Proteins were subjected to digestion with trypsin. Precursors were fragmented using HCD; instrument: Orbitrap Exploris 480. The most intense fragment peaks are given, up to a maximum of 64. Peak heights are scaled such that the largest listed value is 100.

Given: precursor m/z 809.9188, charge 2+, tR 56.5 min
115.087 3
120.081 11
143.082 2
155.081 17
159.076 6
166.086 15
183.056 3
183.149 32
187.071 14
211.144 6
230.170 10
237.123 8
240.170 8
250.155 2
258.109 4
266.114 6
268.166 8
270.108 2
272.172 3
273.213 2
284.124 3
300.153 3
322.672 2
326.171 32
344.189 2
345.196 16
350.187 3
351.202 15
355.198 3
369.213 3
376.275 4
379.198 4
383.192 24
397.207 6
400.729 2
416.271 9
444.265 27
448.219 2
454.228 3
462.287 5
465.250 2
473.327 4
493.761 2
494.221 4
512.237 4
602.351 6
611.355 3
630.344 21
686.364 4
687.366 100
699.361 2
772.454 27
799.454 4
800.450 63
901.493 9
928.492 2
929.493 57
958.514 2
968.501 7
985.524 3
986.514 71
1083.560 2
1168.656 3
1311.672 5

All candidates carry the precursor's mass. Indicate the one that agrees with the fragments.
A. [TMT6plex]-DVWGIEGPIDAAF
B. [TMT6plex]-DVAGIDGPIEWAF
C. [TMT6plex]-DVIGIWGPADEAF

A

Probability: 99%
Peaks accounted for: 115.087 [AA-CO internal] | 120.081 [imm. F] | 143.082 [AA internal] | 155.081 [GP internal] | 159.076 [EG-CO internal] | 166.086 [y1+] | 183.149 [PI-CO internal] | 187.071 [EG internal] | 211.144 [PI internal] | 230.170 [whole tag] | 237.123 [y2+] | 258.109 [DAA internal] | 266.114 [EGP-H2O internal] | 268.166 [GPI internal] | 284.124 [EGP internal] | 300.153 [GIE internal] | 326.171 [PID internal] | 345.196 [b1+] | 383.192 [GPID internal] | 397.207 [IEGP internal] | 416.271 [a2+] | 444.265 [b2+] | 602.351 [a3+] | 630.344 [b3+] | 687.366 [b4+] | 772.454 [a5+] | 800.450 [b5+] | 901.493 [a6+] | 929.493 [b6+] | 958.514 [a7+] | 968.501 [b7-H2O+] | 986.514 [b7+] | 1083.560 [b8+] | 1311.672 [b10+]